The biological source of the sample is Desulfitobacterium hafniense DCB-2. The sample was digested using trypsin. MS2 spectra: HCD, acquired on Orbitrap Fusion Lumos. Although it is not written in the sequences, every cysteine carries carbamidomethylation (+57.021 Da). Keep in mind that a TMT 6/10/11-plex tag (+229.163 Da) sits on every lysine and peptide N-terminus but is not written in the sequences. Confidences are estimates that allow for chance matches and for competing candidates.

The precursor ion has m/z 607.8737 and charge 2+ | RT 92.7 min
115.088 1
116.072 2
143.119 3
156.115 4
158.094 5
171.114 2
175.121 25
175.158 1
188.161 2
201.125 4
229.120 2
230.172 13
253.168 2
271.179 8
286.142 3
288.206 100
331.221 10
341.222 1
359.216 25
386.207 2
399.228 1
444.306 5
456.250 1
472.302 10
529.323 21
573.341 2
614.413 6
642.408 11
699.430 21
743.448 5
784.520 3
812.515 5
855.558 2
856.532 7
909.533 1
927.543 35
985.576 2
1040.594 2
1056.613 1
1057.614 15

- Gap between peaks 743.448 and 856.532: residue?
  Peak-to-peak difference 113.084; matches leucine or isoleucine (L/I), residue mass 113.084.

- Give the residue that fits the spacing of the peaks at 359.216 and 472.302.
  The match is leucine or isoleucine (L/I): gap 113.086, residue mass 113.084.

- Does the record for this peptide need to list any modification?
  No, there is none to report.

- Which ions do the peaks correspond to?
  y1+ = 175.121, y2+ = 288.206, y5+ = 573.341, y7+ = 743.448, y8+ = 856.532, b1+ = 359.216, b2+ = 472.302, b3+ = 529.323, b4+ = 642.408, b5+ = 699.430, b6+ = 812.515, b7+ = 927.543, y1-NH3+ = 158.094, y2-NH3+ = 271.179, y3-NH3+ = 386.207, b7-H2O+ = 909.533, a1+ = 331.221, a2+ = 444.306, a4+ = 614.413, a6+ = 784.520, int. IG-CO = 143.119, int. IG = 171.114, int. ID-CO = 201.125, int. ID = 229.120, int. GID = 286.142, int. IGIG = 341.222, int. IGID = 399.228, tag ion = 230.172

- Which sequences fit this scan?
  EIGIGIDIR, probability 0.99

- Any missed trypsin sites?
  Zero missed sites.

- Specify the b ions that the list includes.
  b1, b2, b3, b4, b5, b6 and b7.

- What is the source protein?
  Extracellular solute-binding protein family 5 (Dhaf_0337, B8G0Y5), residues 388 to 396.

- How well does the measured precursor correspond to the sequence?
  +7.8 ppm, based on a calculated m/z of 607.8689.